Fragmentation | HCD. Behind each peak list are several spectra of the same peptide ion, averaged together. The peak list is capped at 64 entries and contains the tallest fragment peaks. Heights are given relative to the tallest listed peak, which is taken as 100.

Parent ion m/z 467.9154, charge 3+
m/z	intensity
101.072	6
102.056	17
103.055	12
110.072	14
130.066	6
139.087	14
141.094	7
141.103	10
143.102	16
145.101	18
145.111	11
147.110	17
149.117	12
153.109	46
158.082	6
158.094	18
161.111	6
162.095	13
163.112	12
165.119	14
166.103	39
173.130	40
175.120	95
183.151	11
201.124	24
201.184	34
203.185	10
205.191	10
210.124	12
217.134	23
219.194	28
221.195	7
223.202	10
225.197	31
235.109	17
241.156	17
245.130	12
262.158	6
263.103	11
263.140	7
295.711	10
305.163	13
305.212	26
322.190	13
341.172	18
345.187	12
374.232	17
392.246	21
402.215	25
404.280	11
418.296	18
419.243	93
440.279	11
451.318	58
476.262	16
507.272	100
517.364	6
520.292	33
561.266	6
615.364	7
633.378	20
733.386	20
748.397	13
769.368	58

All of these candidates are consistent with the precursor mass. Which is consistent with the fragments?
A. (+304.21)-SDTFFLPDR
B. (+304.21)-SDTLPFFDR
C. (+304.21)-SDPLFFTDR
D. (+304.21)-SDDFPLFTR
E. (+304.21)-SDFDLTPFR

Result: E, (+304.21)-SDFDLTPFR. Ion types: b and y; matched: 3 for A, 4 for B, 3 for C, 5 for D and 10 for E.

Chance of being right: 99%
Assigned peaks: y(1)-NH3 (158.094), y(1) (175.120), y(3)^2 (210.124), y(2)-NH3 (305.163), intact tag (305.212), y(2) (322.190), b(1) (392.246), y(3)-NH3 (402.215), y(3) (419.243), b(2) (507.272), y(4) (520.292), y(5)-H2O (615.364), y(5) (633.378), y(6) (748.397), b(4) (769.368)